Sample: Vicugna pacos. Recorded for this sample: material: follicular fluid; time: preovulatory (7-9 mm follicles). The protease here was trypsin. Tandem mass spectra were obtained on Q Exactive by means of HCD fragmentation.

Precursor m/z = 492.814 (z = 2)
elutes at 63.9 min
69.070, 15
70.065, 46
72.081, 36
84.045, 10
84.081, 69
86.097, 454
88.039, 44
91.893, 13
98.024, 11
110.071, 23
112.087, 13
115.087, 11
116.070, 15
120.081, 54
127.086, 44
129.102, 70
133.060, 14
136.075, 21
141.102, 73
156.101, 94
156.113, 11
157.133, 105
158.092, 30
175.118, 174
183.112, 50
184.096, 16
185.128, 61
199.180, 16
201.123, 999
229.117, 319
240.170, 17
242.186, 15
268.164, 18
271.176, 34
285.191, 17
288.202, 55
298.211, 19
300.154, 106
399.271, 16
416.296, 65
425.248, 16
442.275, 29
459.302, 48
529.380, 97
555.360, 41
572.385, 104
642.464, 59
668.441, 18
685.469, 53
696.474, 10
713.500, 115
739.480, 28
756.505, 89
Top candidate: DIALLK[Carbamyl]LR
P(correct): 85%
Also possible: n/a
Modifications: carbamylation on K6
Formula: C44H81N13O12
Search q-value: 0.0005
Observed mass: 983.613 Da
Order not shown by the fragments: D1-I2
Fragment matches: 86.097 = L/I immonium, 88.039 = a1, 112.087 = R-NH3 immonium, 157.133 = int(IA-CO), 158.092 = y1-NH3, 175.118 = y1, 185.128 = int(IA), 201.123 = a2, 229.117 = b2, 271.176 = y2-NH3, 285.191 = int(LK[Carbamyl]), 288.202 = y2, 298.211 = int(IAL), 300.154 = b3, 442.275 = y3-NH3, 459.302 = y3, 555.360 = y4-NH3, 572.385 = y4, 668.441 = y5-NH3, 685.469 = y5, 739.480 = y6-NH3, 756.505 = y6